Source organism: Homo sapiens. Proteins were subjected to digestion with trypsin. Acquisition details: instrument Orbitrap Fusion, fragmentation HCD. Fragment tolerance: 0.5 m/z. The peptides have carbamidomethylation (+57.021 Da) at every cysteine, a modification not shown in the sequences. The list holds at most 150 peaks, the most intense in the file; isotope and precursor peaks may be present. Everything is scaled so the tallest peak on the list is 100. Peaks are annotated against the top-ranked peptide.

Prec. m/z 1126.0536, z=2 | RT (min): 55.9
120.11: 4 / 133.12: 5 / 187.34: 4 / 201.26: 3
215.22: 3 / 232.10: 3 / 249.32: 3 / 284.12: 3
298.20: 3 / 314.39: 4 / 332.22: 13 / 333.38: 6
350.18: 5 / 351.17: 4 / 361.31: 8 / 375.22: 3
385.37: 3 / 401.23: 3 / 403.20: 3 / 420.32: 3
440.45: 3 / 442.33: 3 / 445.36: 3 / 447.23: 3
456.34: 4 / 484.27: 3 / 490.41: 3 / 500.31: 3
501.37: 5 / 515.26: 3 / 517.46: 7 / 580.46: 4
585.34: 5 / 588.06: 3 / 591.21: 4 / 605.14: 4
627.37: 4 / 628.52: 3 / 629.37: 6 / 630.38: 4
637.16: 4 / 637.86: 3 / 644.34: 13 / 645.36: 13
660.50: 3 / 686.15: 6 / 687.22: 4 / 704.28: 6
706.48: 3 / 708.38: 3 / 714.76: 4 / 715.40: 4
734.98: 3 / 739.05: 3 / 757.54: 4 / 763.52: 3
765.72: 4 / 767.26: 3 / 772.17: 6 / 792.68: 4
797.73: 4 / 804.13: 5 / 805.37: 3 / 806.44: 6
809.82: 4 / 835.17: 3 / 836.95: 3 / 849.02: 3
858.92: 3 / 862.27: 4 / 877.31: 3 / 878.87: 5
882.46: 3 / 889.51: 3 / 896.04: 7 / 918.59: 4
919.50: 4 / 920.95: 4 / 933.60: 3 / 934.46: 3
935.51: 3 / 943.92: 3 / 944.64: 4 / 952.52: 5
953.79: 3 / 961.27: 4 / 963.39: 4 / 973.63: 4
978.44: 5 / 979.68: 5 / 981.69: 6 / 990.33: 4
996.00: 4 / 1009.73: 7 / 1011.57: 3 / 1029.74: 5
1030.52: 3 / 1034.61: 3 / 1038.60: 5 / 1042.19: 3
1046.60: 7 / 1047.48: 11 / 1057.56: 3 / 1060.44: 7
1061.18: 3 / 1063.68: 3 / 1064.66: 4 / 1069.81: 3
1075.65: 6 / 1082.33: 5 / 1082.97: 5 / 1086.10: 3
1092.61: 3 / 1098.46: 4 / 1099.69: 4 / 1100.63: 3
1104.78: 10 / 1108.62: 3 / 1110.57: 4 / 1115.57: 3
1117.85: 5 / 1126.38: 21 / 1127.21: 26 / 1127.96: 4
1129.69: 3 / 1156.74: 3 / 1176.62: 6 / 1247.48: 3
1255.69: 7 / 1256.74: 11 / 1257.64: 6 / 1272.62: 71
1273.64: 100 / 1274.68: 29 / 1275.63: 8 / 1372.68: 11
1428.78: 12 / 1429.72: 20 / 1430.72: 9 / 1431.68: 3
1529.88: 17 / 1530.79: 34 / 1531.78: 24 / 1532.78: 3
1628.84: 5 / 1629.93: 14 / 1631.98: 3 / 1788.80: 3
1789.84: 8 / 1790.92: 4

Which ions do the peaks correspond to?
y(3) +SVR	361.31
y(5) +PW	644.34
y(8) +NCK	1046.60
y(10) +PE	1272.62
y(12) +GV	1428.78
y(13) +T	1529.88
y(14) +V	1628.84
b(2) +FT	249.32
b(3) +T	350.18
b(9)	979.68
y(5)-17	627.37
y(10)-17	1255.69
b(3)-18	332.22
b(4)-18	445.36

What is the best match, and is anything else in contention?
  FTTLCVTGVPENCKPWSVR | near certain

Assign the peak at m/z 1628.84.
m/z 1628.84 represents y(14), namely the last 14 residues (VTGVPENCKPWSVR), charge 1+.